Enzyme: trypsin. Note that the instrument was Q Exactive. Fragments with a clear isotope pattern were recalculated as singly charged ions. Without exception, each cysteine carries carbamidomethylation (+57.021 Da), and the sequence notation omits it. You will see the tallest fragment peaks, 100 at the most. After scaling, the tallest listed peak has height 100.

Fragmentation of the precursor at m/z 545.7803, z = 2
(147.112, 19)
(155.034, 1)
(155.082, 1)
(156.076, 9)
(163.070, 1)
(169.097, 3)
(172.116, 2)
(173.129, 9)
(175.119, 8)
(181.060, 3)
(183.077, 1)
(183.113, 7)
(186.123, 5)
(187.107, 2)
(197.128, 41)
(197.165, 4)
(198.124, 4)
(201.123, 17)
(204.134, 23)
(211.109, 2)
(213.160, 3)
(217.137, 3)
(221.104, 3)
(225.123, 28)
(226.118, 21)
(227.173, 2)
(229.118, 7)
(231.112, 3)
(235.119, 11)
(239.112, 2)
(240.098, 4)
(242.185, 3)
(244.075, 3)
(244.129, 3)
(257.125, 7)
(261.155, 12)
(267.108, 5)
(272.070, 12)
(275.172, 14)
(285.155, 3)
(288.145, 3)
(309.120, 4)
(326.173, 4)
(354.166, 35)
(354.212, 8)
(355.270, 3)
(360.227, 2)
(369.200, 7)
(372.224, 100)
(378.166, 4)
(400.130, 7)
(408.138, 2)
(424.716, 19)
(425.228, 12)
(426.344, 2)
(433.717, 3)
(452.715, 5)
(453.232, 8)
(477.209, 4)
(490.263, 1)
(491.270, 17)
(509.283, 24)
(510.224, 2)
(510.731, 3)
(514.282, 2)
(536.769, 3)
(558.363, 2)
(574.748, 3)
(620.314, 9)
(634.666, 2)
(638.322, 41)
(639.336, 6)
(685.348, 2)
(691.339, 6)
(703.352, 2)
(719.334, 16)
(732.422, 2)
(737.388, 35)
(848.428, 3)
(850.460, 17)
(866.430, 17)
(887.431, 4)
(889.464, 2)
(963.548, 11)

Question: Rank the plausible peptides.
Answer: [-17.0265]-QLEVEHPAGK
Confidence in the match: secure
Other possibilities: none

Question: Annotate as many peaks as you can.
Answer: 147.112 (y1+) | 169.097 (internal PA) | 186.123 (y2-H2O+) | 187.107 (y2-NH3+) | 197.128 (a2+) | 201.123 (internal EV-CO) | 204.134 (y2+) | 211.109 (internal EV-H2O) | 225.123 (b2+) | 226.118 (internal PAG) | 229.118 (internal EV) | 235.119 (internal HP) | 239.112 (internal EH-CO) | 267.108 (internal EH) | 275.172 (y3+) | 326.173 (a3+) | 354.166 (b3+) | 354.212 (y4-H2O+) | 369.200 (y7++) | 372.224 (y4+) | 424.716 (y8-H2O++) | 433.717 (y8++) | 453.232 (b4+) | 490.263 (y9++) | 509.283 (y5+) | 536.769 (precursor-H2O++) | 620.314 (y6-H2O+) | 638.322 (y6+) | 691.339 (a6+) | 719.334 (b6+) | 737.388 (y7+) | 848.428 (y8-H2O+) | 866.430 (y8+) | 887.431 (b8+)

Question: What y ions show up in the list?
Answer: y1, y2, y3, y4, y5, y6, y7, y8 and y9.

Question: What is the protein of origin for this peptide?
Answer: T-complex protein 1 subunit alpha (cct-1, P41988), residues 68 to 77.

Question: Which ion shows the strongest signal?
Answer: m/z 372.224 represents y4+, namely the last 4 residues (PAGK), charge 1+.